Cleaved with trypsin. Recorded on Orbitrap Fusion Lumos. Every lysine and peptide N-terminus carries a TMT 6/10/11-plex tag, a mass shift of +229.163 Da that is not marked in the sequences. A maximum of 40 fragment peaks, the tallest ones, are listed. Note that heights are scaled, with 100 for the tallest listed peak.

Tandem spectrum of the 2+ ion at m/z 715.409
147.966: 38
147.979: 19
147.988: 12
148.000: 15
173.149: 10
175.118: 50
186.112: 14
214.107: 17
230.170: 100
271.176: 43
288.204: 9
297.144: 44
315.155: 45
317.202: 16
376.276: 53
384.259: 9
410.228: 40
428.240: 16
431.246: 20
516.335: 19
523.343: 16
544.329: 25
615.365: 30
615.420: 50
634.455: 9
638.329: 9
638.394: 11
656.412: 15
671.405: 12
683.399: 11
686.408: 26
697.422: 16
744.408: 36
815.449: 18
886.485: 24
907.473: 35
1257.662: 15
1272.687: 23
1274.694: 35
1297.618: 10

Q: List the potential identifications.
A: SNLAEYFK [very high]

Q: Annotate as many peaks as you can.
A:
230.170: intact tag
317.202: b1
376.276: y1
431.246: b2
516.335: a3
523.343: y2
544.329: b3
615.365: b4
686.408: y3
744.408: b5
815.449: y4
886.485: y5
907.473: b6

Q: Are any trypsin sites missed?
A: None were missed.

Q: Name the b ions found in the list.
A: b1, b2, b3, b4, b5 and b6.

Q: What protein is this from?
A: Nuclear RNA export factor 1 (NXF1, A0A8I3N527), residues 442 to 449.

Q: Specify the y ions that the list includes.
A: y1, y2, y3, y4 and y5.